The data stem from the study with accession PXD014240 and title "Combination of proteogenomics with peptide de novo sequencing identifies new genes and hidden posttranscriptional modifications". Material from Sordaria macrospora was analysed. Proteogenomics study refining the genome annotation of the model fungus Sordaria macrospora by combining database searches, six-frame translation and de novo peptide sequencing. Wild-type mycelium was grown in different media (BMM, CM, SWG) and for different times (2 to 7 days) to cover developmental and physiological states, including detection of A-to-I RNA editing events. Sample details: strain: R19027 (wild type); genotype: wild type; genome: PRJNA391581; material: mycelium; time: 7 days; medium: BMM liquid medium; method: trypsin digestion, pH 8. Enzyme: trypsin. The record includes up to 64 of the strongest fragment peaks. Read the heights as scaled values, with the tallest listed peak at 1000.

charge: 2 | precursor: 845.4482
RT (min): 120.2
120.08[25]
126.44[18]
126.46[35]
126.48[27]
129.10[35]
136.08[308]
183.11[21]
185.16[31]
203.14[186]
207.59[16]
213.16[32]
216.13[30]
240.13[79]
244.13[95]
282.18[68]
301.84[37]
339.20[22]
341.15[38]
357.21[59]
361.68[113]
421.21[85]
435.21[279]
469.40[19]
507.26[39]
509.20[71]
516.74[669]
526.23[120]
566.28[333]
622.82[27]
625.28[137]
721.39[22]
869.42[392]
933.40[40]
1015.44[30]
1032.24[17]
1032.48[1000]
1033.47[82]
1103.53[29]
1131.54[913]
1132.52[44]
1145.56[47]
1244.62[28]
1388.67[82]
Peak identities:
- y2 +LA, 203.14
- b7, 625.28
- b9 +PF, 869.42
- b10 +Y, 1032.48
- b11 +V, 1131.54
- b12 +L, 1244.62
- b14 +SG, 1388.67
- b10-NH3, 1015.44
- internal VL-CO, 185.16
- internal VL, 213.16
- internal SGV, 244.13
- internal PGAD, 341.15
- internal VLSG, 357.21
- internal PFYV, 507.26
- internal PGADAN, 526.23
- immonium F, 120.08
- immonium Y, 136.08
Proposed peptide: VPGADANPFYVLSGVLA
P(correct): 90%
Monoisotopic mass: 1688.8774 Da; Mass error: +2.6 ppm; Share of listed intensity explained: 61%; Bonds covered: 7 of 16; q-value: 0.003; Organism: Sordaria macrospora; Specificity: one end was not made by the enzyme